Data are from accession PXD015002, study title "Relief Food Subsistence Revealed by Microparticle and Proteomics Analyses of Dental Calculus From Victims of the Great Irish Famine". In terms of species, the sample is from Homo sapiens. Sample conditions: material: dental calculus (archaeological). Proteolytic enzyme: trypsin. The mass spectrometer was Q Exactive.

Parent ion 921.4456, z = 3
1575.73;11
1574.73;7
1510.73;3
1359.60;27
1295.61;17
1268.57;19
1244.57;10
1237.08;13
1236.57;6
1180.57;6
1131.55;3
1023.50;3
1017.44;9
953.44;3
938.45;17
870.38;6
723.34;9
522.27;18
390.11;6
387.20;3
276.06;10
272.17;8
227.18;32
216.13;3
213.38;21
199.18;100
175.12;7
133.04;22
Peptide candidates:
#1 IIC[Carbamidomethyl]DNTGITTVSKN[Deamidated]NIFM[Oxidation]SNSYPR 0.90
#2 IIC[Carbamidomethyl]DNTGITTVSKNN[Deamidated]IFM[Oxidation]SNSYPR 0.05
Positional isomers that this scan does not fully resolve.
Monoisotopic mass: 2761.3051 Da
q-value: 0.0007
From protein: Myeloperoxidase (MPO, P05164)
Protein positions: 702-725
Taxon: Homo sapiens
What each peak is (first sequence): 133.04 imm(C(cam)); 175.12 y_1; 199.18 a_2; 216.13 int SK; 227.18 b_2; 272.17 y_2; 276.06 int C[Carbamidomethyl]D; 387.20 b_3; 390.11 int C[Carbamidomethyl]DN; 522.27 y_4; 723.34 y_6; 870.38 y_7; 938.45 y_16²⁺; 953.44 y_8-CH4SO; 1017.44 y_8; 1023.50 y_18²⁺; 1180.57 y_10-CH4SO; 1236.57 y_22-CH4SO²⁺; 1237.08 b_22-H2O²⁺; 1244.57 y_10; 1268.57 y_22²⁺; 1295.61 y_11-CH4SO; 1359.60 y_11; 1510.73 y_13-CH4SO; 1574.73 y_13; 1575.73 y_13 M+1